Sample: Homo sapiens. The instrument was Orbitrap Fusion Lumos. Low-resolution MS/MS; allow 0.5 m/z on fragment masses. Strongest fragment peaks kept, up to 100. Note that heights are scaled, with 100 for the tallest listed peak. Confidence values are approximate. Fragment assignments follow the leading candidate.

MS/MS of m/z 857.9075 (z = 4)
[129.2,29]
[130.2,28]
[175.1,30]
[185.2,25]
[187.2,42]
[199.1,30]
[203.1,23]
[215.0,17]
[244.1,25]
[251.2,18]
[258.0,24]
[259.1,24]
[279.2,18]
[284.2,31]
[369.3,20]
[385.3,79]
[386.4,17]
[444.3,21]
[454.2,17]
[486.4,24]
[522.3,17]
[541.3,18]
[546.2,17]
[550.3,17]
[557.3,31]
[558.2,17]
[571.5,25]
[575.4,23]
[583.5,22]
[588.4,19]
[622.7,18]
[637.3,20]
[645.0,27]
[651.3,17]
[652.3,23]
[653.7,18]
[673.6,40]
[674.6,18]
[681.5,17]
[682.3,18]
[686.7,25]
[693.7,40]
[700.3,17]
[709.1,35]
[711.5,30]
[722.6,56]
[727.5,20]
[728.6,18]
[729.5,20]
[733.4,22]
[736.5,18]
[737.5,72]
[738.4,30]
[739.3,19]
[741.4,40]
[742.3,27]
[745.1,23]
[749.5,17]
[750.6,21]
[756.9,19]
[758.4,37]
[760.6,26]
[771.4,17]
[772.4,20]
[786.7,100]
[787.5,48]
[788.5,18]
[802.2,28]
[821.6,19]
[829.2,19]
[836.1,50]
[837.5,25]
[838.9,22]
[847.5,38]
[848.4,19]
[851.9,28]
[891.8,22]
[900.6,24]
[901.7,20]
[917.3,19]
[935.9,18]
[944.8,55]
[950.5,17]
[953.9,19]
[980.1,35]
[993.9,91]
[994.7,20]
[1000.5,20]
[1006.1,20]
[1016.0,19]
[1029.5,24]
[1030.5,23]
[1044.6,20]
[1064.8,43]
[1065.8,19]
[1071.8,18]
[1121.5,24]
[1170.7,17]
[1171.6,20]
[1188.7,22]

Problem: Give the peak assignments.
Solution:
| m/z | ion |
|---|---|
| 175.1 | y1 +R |
| 385.3 | y3 +PL |
| 836.1 | y19++ |
| 900.6 | y20++ +E |
| 1064.8 | y24++ |
| 1170.7 | y26++ +VL |
| 203.1 | b2 +DS |
| 575.4 | b6 |
| 917.3 | b10 |
| 1188.7 | b13 +TAV |
| 673.6 | y16-H3PO4++ |
| 709.1 | y17-H3PO4++ |
| 737.5 | y18-H3PO4++ |
| 980.1 | y23-H3PO4++ |
| 722.6 | y16++ or b16++ |
| 993.9 | y22++ or b22++ |
| 386.4 | y3 iso1 |

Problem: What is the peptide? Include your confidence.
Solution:
  DSVDSAGTSPTAVLAAGEEVGAGGGPGGGRPGAGT[+79.9663]PLR (confident)

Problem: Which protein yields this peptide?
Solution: Tumor protein p63-regulated gene 1-like protein (TPRG1L, Q5T0D9), residues 6 to 43.

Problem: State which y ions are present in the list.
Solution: y1, y3, y19, y20, y24 and y26.

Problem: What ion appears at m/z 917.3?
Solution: The peak at m/z 917.3 is assigned to b10, which represents the first 10 residues (DSVDSAGTSP), charge 1+.

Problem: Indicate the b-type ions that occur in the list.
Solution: b2, b6, b10 and b13.